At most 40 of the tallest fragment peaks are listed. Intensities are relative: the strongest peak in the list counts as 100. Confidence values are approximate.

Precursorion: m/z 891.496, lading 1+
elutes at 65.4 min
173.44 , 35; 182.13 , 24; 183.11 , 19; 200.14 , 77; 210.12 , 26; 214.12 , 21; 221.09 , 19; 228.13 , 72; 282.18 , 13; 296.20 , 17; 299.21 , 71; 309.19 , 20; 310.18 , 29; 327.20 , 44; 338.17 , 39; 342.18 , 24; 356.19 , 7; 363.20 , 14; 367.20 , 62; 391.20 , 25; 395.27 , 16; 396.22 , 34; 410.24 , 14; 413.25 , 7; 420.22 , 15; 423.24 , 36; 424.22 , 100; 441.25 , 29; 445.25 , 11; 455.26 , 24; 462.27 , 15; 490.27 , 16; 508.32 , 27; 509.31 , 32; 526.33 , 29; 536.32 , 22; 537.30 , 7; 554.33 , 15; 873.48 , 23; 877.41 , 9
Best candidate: QVVGGIYGV, 0.99
Theoretical neutral mass: 890.4862 Da; Backbone bonds with an ion: 4 of 8; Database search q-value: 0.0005; Source protein: Elongation factor 2 (EEF2, P13639); Organism: Homo sapiens; Precursor neutral mass: 890.489 Da; Residues whose order the peaks leave open: Q1-V2, Y7-V9
Fragment ions:
mz,ion
200.14,a2
214.12,VGG internal
221.09,YG internal
228.13,b2
299.21,a3
327.20,b3
338.17,y3
367.20,b4-NH3
391.20,GGIY internal
413.25,a5
423.24,b5-H2O
424.22,b5-NH3
441.25,b5
526.33,a6
536.32,b6-H2O
537.30,b6-NH3
554.33,b6
873.48,prec-H2O

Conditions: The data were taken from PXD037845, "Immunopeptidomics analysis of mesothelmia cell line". The sample was taken from Homo sapiens. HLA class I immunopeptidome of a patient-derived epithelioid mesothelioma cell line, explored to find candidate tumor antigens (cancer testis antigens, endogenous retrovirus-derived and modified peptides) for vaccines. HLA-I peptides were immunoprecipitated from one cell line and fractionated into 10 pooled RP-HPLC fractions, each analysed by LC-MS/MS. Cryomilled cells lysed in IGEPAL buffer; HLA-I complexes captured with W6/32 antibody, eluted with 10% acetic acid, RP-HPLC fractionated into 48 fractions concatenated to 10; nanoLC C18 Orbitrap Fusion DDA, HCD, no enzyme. Digestion protocol: none (no protease). Data acquired on Orbitrap Fusion.